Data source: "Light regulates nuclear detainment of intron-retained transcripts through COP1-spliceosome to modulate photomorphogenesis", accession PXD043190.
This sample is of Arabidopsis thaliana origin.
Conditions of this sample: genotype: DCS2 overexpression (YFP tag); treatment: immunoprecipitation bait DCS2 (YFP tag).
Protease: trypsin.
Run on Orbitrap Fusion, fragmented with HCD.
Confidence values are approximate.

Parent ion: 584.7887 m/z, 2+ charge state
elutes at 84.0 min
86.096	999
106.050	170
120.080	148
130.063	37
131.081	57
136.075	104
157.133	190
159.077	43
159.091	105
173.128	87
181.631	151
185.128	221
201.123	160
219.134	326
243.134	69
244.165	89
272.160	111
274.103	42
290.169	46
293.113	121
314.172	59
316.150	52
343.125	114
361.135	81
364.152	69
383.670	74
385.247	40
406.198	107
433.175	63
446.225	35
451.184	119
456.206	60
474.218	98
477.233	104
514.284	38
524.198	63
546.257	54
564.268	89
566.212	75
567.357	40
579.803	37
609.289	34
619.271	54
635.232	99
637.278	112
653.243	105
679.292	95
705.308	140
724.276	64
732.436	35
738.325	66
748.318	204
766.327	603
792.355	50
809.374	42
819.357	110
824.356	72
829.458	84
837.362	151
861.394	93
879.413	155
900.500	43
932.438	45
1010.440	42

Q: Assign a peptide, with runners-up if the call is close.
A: LSDSAYEIALS - 99%

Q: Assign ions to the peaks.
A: 86.096 immonium L/I; 766.327 b7; 219.134 y2; 185.128 internal-IA; 748.318 b7-H2O; 157.133 internal-IA-CO; 106.050 y1; 201.123 b2; 879.413 b8; 293.113 internal-YE; 451.184 internal-SAYE; 637.278 b6; 272.160 y3-H2O; 406.198 internal-YEI; 477.233 internal-AYEI; 136.075 immonium Y; 474.218 b5; 861.394 b8-H2O; 173.128 a2; 361.135 internal-SDSA; 243.134 internal-EI; 364.152 internal-AYE; 738.325 a7; 456.206 b5-H2O; 314.172 internal-EIA; 131.081 internal-SA-CO; 619.271 b6-H2O; 316.150 b3; 290.169 y3; 932.438 b9-H2O; 159.077 internal-SA; 274.103 internal-DSA; 385.247 y4-H2O; 514.284 y5-H2O; 446.225 a5; 609.289 a6